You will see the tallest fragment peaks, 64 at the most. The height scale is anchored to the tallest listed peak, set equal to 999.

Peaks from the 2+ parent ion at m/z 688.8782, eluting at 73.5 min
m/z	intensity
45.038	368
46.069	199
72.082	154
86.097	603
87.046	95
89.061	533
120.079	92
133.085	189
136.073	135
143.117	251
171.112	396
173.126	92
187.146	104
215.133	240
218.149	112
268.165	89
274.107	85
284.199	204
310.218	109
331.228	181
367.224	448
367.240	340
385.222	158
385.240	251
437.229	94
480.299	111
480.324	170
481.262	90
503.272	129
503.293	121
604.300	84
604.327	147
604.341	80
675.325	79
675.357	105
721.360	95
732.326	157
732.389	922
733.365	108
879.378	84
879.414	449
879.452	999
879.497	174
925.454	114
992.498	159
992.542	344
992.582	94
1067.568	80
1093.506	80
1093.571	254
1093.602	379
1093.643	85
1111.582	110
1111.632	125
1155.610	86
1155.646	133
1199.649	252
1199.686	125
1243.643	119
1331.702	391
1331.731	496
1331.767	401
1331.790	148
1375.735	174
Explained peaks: 218.149 (y2) | 331.228 (y3) | 503.272 (y5) | 604.327 (y6) | 675.357 (y7) | 732.389 (y8) | 879.452 (y9) | 992.542 (y10) | 1093.602 (y11) | 171.112 (b2) | 284.199 (b3) | 385.240 (b4) | 367.240 (b4-H2O) | 480.324 (b5-H2O) | 143.117 (a2) | 274.107 (TGD internal) | 72.082 (imm V) | 86.097 (imm L/I) | 120.079 (imm F)
Sequence: AVITLFGATGDLAK 99%
Elemental formula: C63H105N15O19
Mass error: -21.2 ppm
Matched intensity: 43%
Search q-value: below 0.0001
Taxon: Limosilactobacillus reuteri
Observed mass: 1375.742 Da
Residues the ladder does not order: A1-V2, G10-D11, A13-K14

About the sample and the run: The protease used was trypsin. Instrument = TripleTOF 5600.